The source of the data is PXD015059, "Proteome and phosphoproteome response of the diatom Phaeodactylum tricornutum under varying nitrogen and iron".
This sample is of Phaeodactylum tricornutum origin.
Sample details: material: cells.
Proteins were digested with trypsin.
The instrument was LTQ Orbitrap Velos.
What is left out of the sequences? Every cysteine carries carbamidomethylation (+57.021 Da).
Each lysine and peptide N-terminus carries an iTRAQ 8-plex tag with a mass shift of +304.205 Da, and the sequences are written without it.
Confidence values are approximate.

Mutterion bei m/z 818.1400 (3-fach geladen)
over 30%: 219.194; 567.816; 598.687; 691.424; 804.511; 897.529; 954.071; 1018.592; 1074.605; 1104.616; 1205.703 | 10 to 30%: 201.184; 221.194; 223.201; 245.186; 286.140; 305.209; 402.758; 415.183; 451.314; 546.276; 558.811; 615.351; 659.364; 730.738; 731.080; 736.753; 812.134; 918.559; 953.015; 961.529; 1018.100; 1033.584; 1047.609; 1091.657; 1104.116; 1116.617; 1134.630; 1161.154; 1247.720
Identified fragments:
y2 245.186
y5 546.276
y6 659.364
y7 1091.657
y8 1205.703
b4 691.424
b5 804.511
b6 918.559
b7 1033.584
b8 1134.630
b9 1247.720
b11^2 897.529
b12^2 954.071
b13^2 1018.592
b15^2 1104.616
b16^2 1161.154
b8-H2O 1116.617
precursor-H2O^3 812.134
int GDL 286.140
int LEGD 415.183
Peptide call: ATTLINDTINKLEGDLL, very high, 99%
Precursor error: -2.6 ppm
Cleavages seen: 12 of 16
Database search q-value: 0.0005
Protein match: ATP synthase subunit b, chloroplastic (atpF, A0T0E9)
Location: 163-179
Species: Phaeodactylum tricornutum
Residues whose order the peaks leave open: A1-L4, G14-D15